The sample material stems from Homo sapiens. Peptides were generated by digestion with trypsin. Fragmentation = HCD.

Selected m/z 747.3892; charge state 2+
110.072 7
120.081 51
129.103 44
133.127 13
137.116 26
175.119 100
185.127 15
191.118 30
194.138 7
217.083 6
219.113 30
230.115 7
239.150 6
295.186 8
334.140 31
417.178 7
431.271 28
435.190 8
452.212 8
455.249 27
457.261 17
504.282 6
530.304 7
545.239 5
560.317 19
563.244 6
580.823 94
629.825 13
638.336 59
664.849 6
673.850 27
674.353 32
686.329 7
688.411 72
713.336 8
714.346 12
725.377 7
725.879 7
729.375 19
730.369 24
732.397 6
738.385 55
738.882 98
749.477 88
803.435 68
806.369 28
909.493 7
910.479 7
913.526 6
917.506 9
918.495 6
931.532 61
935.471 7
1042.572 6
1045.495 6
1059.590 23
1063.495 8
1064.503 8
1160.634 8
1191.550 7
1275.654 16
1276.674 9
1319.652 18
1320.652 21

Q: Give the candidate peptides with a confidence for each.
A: FADTQKDKEQKR (99%)

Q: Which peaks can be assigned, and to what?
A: 175.119: y1, 738.882: parent-NH3++, 580.823: y9++, 688.411: y5, 803.435: y6, 931.532: y7, 638.336: y10++, 738.385: parent-H2O++, 120.081: imm(F), 674.353: y11++ 13C, 334.140: b3, 191.118: a2, 219.113: b2, 806.369: b7, 431.271: y3, 673.850: y11++, 1059.590: y8, 1320.652: b11 13C, 560.317: y4, 1319.652: b11, 457.261: y7-H2O++, 1275.654: y10, 629.825: y10-NH3++, 435.190: b4, 1064.503: b9 13C, 1160.634: y9, 1063.495: b9, 530.304: y8++, 230.115: internal TQ, 1191.550: b10, 417.178: b4-H2O, 1042.572: y8-NH3, 563.244: b5, 217.083: internal DT, 913.526: y7-H2O, 664.849: y11-H2O++, 1045.495: b9-H2O, 545.239: b5-H2O

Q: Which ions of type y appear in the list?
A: y1, y3, y4, y5, y6, y7, y8, y9, y10 and y11.

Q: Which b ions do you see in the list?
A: b2, b3, b4, b5, b7, b9, b10 and b11.

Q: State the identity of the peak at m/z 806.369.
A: m/z 806.369 is identified as b7, representing the first 7 residues (FADTQKD), charge 1+.